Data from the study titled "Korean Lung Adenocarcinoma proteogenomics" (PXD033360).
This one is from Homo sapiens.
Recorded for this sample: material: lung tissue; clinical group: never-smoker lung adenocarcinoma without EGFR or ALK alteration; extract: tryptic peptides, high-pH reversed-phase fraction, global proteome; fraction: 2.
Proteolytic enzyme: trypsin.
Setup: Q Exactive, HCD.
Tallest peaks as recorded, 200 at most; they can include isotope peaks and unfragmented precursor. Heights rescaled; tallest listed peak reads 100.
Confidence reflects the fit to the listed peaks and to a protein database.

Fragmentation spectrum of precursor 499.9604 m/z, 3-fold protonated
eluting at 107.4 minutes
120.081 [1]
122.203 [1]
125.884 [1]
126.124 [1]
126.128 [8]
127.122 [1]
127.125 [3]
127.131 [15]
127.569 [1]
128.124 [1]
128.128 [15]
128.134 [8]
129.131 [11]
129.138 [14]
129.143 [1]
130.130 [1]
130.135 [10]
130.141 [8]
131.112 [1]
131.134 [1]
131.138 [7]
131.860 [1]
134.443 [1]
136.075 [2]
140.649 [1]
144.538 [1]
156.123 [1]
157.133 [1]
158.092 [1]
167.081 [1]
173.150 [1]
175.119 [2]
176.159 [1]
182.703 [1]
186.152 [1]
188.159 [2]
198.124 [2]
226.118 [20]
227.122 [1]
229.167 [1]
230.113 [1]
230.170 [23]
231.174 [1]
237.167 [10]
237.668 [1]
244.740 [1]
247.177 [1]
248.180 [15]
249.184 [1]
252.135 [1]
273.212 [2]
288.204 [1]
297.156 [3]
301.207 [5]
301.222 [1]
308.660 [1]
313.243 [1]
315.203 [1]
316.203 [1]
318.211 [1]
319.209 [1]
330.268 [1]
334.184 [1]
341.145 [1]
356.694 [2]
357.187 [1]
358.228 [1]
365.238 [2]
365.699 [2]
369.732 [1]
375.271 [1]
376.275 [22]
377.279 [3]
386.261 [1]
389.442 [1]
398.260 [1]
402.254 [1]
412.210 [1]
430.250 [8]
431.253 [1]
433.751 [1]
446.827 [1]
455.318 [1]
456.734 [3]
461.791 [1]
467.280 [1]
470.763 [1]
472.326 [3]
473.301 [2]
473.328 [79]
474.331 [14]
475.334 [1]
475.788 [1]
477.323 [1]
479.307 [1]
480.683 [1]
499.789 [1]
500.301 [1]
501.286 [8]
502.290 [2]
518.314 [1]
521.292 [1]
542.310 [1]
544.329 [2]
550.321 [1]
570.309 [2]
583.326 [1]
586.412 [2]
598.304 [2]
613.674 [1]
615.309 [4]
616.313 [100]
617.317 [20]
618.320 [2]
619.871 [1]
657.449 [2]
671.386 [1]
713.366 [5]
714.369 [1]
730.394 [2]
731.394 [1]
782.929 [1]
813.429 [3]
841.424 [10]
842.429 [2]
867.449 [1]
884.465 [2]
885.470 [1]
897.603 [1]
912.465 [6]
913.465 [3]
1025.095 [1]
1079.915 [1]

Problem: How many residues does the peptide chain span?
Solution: The peptide is 10 residues long.

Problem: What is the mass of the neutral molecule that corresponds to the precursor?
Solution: 1496.859 Da, from (m/z − 1.00728) × 3.

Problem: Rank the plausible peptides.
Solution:
* [TMT6plex]-AEADPQAIPK[TMT6plex] - near certain, 99%

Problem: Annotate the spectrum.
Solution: {"616.313": "b4", "473.328": "y2", "230.170": "whole tag", "376.275": "y1", "226.118": "int(PQ)", "617.317": "b4 13C", "128.128": "reporter ion", "127.131": "reporter ion", "129.138": "reporter ion", "474.331": "y2 13C", "129.131": "reporter ion", "841.424": "b6", "237.167": "y2++", "130.135": "reporter ion", "126.128": "reporter ion", "430.250": "b2", "130.141": "reporter ion", "128.134": "reporter ion", "131.138": "reporter ion", "912.465": "b7", "713.366": "b5", "301.207": "b1", "127.125": "reporter ion", "377.279": "y1 13C", "813.429": "a6", "297.156": "int(PQA)", "913.465": "b7 13C", "842.429": "b6 13C", "586.412": "y3", "618.320": "b4 13C2", "657.449": "y4", "273.212": "a1", "598.304": "b4-H2O", "198.124": "int(PQ-CO)", "884.465": "a7", "402.254": "a2", "714.369": "b5 13C", "885.470": "a7 13C", "227.122": "int(PQ) 13C", "231.174": "whole tag 13C", "455.318": "y2-H2O", "431.253": "b2 13C", "475.334": "y2 13C2", "128.124": "reporter ion", "237.668": "y2++ 13C", "130.130": "reporter ion", "341.145": "int(DPQ)", "126.124": "reporter ion", "131.134": "reporter ion", "129.143": "reporter ion", "127.122": "reporter ion"}